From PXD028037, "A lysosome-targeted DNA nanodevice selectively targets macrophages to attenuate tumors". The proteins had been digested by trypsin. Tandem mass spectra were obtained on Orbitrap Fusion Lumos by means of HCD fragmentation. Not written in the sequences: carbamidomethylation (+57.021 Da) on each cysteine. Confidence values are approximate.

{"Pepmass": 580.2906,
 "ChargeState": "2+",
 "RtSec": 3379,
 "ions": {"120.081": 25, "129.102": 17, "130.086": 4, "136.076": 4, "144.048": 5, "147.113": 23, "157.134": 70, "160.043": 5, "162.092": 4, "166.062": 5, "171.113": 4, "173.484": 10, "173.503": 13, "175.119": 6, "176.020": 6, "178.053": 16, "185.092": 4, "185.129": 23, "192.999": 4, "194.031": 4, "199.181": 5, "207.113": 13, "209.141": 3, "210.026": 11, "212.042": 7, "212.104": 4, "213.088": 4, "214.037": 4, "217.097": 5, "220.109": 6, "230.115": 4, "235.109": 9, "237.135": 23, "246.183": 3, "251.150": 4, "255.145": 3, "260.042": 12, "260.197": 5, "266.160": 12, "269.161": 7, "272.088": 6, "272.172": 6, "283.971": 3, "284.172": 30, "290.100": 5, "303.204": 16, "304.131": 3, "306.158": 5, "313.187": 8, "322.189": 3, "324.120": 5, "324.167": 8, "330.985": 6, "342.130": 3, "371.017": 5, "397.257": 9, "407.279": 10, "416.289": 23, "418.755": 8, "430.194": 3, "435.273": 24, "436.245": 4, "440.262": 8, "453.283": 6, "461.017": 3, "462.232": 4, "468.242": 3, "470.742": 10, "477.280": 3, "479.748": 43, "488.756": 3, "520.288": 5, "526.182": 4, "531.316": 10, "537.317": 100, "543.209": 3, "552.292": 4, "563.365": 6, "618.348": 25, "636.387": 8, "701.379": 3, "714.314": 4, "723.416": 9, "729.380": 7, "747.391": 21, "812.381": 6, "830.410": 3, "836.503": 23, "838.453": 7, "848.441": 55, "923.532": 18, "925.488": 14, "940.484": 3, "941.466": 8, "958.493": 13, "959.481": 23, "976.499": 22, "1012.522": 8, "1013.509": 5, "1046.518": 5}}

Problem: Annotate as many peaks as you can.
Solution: immonium F 120.08; y1 175.12; a2 207.11; b2-H2O 217.10; b2 235.11; y2-NH3 255.15; y5^2 269.16; int. SSD-H2O 272.09; y2 272.17; int. SSD 290.10; b3-H2O 304.13; y4 440.26; y5-NH3 520.29; y5 537.32; y6 636.39; y7 723.42; y8 838.45; y9 925.49; y10 1012.52

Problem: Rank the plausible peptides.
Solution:
1. FSSDSVPPAPR, firm, 99%

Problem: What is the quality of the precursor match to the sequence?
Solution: We calculate m/z 580.2907, so the error is -0.2 ppm.

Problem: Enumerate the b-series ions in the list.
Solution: b2.

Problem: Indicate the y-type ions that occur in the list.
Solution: y1, y2, y4, y5, y6, y7, y8, y9 and y10.

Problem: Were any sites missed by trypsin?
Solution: Count: 0.